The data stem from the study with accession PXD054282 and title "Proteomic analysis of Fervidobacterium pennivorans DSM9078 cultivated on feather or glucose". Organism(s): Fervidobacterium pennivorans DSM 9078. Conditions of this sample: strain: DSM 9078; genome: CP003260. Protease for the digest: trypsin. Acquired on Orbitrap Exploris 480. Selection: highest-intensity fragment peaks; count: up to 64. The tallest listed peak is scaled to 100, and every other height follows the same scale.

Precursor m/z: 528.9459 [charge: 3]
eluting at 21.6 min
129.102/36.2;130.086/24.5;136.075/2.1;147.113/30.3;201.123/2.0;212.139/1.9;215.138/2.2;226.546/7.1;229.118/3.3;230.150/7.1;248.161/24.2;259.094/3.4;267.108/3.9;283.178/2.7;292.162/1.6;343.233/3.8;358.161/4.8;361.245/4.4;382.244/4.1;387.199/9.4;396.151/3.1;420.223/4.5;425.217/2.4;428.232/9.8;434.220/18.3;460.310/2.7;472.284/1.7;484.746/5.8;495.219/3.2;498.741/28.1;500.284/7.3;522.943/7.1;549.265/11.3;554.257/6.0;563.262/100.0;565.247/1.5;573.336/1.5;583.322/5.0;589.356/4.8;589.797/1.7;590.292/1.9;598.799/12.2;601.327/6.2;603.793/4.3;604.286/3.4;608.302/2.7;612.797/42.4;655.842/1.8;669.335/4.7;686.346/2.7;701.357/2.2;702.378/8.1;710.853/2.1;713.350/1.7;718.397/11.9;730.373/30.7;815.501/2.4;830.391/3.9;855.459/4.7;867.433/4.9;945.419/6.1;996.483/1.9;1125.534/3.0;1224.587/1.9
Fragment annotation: 563.262 b9++, 612.797 b10++, 129.102 y1-H2O, 730.373 b6, 147.113 y1, 498.741 b8++, 130.086 y1-NH3, 248.161 y2, 434.220 b7++, 718.397 y6, 428.232 y7++, 387.199 b3, 702.378 a6, 500.284 b4, 522.943 precursor-H2O+++, 230.150 y2-H2O, 601.327 b5, 554.257 b9-H2O++, 583.322 b5-H2O, 867.433 b7, 589.356 y5, 358.161 int. EEV, 669.335 b11++, 855.459 y7, 361.245 y3, 603.793 b10-H2O++, 267.108 int. EH, 343.233 y3-H2O, 604.286 b10-NH3++, 259.094 int. EE, 229.118 int. EV, 495.219 int. HEEV, 396.151 int. EHE, 460.310 y4, 425.217 b7-H2O++, 215.138 int. IT, 710.853 b12-H2O++, 201.123 int. EV-CO, 996.483 b8, 1224.587 b10, 713.350 b6-NH3, 292.162 b5-H2O++, 573.336 a5
Candidate peptides:
#1 RTEITEHEEVITK | confident
Calculated mass: 1583.8155 Da; Share of listed intensity explained: 85%; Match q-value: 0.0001; Stretches of unproven order: R1-E3